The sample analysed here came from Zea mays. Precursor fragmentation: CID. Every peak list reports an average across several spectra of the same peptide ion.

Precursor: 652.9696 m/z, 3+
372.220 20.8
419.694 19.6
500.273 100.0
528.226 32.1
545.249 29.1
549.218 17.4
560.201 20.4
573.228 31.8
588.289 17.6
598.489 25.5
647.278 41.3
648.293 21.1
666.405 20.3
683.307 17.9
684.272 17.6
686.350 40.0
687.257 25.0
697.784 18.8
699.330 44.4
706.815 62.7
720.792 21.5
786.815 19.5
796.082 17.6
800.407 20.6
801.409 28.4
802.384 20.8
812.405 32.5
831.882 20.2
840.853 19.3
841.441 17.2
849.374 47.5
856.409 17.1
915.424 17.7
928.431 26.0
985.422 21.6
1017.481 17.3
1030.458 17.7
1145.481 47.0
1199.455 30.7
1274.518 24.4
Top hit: KMPGMPGLDN(+0.98)DNWEVPR [good]
Modifications: deamidation on N10; Formula: C84H129N23O27S2; Share of listed intensity explained: 56%; Backbone bonds with an ion: 9 of 16
Annotated peaks:
500.273 y4
528.226 b5-NH3
545.249 b5
573.228 y9^2
647.278 precursor-NH3^3
686.350 y5
697.784 y12-H2O^2
699.330 b7
706.815 y12^2
720.792 b13-NH3^2
800.407 y6
812.405 b8
840.853 y15-NH3^2
849.374 y15^2
915.424 y7
1030.458 y8
1145.481 y9